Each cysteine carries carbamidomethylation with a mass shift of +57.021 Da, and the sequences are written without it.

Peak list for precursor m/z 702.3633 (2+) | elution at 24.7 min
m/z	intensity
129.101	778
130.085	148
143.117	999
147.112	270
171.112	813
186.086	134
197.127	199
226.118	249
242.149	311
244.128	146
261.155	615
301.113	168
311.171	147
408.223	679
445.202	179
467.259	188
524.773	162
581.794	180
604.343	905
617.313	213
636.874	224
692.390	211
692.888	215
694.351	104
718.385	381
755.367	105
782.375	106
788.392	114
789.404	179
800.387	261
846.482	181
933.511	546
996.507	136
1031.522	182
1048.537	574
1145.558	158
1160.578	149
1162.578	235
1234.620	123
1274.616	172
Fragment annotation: 147.11 y1+ +K | 261.16 y2+ +N | 408.22 y3+ +F | 604.34 y5+ +PV | 718.39 y6+ +N | 846.48 y7+ +K | 933.51 y8+ +S | 467.26 y8++ | 1048.54 y9+ +N[+0.9840] | 524.77 y9++ | 1162.58 y10+ +N | 581.79 y10++ | 617.31 y11++ +A | 171.11 b2+ +GL | 242.15 b3+ +A | 800.39 b8+ | 996.51 b10+ +PV | 129.10 y1-H2O+ | 130.09 y1-NH3+ | 244.13 y2-NH3+ | 1145.56 y10-NH3+ | 782.38 b8-H2O+ | 143.12 a2+ | 186.09 internal-AN | 197.13 internal-PV | 301.11 internal-ANN[+0.9840] | 311.17 internal-NPV | 445.20 internal-NN[+0.9840]SK
Matches:
1) GLANN[+0.9840]SKNPVFNK (very high, 99%)
Modifications: deamidation on N5; Chemical formula: C61H98N18O20; Matched intensity: 83%; Cleavages seen: 10 of 12; Observed mass: 1402.712 Da; Order taken from the database: G1-L2, P9-V10

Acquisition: This sample is of Flavobacterium johnsoniae UW101 origin. Experimental condition: strain: UW101; material: soluble fraction; extract: SDS-PAGE gel bands, trypsin digest. Protease for the digest: trypsin. Acquisition was done on Orbitrap Fusion Lumos.